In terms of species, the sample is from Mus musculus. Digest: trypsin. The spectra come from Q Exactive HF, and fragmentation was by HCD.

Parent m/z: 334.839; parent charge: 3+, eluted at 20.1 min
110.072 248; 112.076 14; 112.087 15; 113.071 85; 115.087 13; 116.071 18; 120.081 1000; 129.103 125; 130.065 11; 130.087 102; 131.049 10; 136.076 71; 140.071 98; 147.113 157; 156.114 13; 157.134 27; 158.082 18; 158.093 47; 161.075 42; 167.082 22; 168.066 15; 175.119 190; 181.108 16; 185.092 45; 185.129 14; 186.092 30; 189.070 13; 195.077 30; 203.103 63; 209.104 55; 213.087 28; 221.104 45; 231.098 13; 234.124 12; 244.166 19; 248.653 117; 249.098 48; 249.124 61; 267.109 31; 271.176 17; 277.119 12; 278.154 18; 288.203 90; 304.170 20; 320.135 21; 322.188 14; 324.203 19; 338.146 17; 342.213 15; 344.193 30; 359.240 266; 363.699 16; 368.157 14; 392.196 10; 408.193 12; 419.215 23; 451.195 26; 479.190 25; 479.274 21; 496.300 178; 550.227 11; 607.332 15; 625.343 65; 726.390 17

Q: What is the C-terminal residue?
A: R = arginine.

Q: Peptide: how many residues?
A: 8 residues in total.

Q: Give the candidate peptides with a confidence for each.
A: FETEHALR 0.99

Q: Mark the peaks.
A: 110.072 -> imm(H); 112.087 -> imm(R-NH3); 120.081 -> imm(F); 157.134 -> internal AL-CO; 158.093 -> y1-NH3+; 175.119 -> y1+; 181.108 -> internal HA-CO; 185.129 -> internal AL; 203.103 -> internal ET-CO; 209.104 -> internal HA; 213.087 -> internal ET-H2O; 231.098 -> internal ET; 248.653 -> y4++; 249.098 -> internal EH-H2O; 249.124 -> a2+; 267.109 -> internal EH; 271.176 -> y2-NH3+; 277.119 -> b2+; 288.203 -> y2+; 304.170 -> y5-H2O++; 320.135 -> internal EHA-H2O; 322.188 -> internal HAL; 338.146 -> internal EHA; 342.213 -> y3-NH3+; 359.240 -> y3+; 363.699 -> y6++; 368.157 -> internal TEH; 419.215 -> y7-H2O++; 479.274 -> y4-NH3+; 496.300 -> y4+; 607.332 -> y5-H2O+; 625.343 -> y5+; 726.390 -> y6+

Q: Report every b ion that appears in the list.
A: b2.

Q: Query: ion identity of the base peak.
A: The m/z 120.081 peak is imm(F), meaning the immonium ion of phenylalanine.

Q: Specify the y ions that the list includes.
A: y1, y2, y3, y4, y5 and y6.